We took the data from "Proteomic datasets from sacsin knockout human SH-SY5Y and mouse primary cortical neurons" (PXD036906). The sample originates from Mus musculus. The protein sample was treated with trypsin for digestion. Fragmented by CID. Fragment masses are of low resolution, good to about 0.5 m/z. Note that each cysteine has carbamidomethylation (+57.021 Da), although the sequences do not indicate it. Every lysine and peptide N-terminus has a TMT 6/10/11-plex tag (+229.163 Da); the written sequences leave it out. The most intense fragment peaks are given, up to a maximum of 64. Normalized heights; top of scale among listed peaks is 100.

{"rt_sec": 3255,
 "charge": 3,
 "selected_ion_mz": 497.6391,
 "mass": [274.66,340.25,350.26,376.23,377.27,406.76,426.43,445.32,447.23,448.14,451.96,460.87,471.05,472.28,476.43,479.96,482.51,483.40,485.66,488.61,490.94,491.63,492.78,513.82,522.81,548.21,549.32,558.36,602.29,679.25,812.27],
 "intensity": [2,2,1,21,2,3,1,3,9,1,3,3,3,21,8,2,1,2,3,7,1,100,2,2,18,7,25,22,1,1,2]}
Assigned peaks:
491.63: precursor-H2O+++
549.32: b9-H2O++
558.36: b9++
376.23: y1
472.28: b7++
522.81: b8++
447.23: y2
548.21: y3
445.32: y6++
406.76: b6++
513.82: b8-H2O++
377.27: y1 iso1
448.14: y2 iso1
Proposed peptide: VTATPLMTAK
Posterior probability: 99%
Next best: none in contention
Modified residues: only the fixed ones; Elemental formula: C61[13C]8H121N13[15N]2O18S; Theoretical neutral mass: 1489.8944 Da; Intensity explained: 83%; Bonds covered: 5 of 9; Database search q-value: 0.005; Organism: Mus musculus; Stretches of unproven order: V1-T4, P5-L6